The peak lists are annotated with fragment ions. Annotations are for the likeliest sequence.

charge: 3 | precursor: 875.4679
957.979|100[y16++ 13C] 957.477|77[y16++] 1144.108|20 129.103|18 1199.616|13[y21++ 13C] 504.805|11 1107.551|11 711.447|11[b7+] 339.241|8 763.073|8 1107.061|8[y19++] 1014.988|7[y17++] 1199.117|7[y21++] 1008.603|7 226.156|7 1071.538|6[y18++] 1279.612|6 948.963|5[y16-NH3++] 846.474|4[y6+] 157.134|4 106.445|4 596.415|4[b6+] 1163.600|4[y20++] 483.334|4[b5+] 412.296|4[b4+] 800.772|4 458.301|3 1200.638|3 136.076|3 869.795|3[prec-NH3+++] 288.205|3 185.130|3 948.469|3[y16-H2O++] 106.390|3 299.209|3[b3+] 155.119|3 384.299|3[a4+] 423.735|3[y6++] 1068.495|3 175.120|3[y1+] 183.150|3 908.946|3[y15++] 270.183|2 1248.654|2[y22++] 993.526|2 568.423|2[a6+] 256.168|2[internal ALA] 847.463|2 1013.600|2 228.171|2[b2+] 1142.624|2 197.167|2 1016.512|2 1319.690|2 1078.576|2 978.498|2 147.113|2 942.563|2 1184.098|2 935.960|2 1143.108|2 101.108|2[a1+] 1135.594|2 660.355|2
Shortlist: {"KVALALDPPTVEEQTADWERLSR": 0.90}
Modifications: none | Calculated mass: 2623.3606 Da | Mass error: +8.1 ppm | Intensity explained: 63% | Bond coverage: 10 of 22 | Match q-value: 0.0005 | Organism: Acididesulfobacillus acetoxydans | Measured neutral mass: 2623.382 Da | Order taken from the database: P9-D17, W18-S22

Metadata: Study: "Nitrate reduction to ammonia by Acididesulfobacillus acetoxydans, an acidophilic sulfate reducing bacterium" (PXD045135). Sample source (organism): Acididesulfobacillus acetoxydans. Conditions of this sample: strain: DSM 29876; material: cells; medium: anoxic basal medium with glycerol and yeast extract; time: mid-exponential phase; treatment: sulfate as electron acceptor (20 mM sulfate). Proteins were proteolysed with trypsin. Mass spectrometer Orbitrap Exploris 480, fragmentation HCD.